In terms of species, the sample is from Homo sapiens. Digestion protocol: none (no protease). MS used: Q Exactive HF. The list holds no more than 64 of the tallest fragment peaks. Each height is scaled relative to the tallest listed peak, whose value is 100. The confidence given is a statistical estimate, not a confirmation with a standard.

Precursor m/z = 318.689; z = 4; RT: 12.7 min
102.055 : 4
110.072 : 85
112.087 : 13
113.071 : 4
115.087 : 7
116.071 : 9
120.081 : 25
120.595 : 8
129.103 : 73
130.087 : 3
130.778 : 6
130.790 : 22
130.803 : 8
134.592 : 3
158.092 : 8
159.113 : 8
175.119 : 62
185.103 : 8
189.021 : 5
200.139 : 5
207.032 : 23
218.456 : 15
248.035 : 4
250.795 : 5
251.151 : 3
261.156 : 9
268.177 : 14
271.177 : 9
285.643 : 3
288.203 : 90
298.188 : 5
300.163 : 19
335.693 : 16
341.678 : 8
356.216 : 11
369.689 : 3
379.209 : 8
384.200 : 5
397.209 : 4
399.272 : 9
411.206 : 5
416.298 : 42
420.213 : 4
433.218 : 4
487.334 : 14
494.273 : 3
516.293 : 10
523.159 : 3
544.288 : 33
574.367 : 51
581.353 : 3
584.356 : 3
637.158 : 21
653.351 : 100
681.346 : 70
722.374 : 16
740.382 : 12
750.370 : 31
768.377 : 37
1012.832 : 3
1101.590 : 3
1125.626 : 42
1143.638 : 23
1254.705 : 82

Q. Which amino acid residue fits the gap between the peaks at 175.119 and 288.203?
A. The gap is 113.084, which matches leucine or isoleucine (L/I), residue mass 113.084.

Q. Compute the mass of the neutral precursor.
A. Computed: 1270.727 Da. Method: (m/z − 1.00728) × 4.

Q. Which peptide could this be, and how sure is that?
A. KRFEHSAKLR
Confidence: high, 99%

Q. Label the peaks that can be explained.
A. 102.06 immonium E, 110.07 immonium H, 112.09 immonium R-NH3, 120.08 immonium F, 134.59 b2-NH3++, 158.09 y1-NH3, 175.12 y1, 200.14 y3-NH3++, 268.18 b2-NH3, 271.18 y2-NH3, 288.20 y2, 356.22 y6++, 384.20 b6-H2O++, 399.27 y3-NH3, 416.30 y3, 420.21 b7-NH3++, 433.22 RFE internal, 487.33 y4, 494.27 y8++, 544.29 b4-NH3, 574.37 y5, 681.35 b5-NH3, 768.38 b6-NH3, 1125.63 y9-H2O, 1143.64 y9

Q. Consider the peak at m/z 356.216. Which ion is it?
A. m/z 356.216 is labelled y6++, which refers to the last 6 residues (HSAKLR), charge 2+.

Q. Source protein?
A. Ubiquitin carboxyl-terminal hydrolase 22 (USP22, Q9UPT9), residues 410 to 419.

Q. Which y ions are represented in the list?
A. y1, y2, y3, y4, y5, y6, y8 and y9.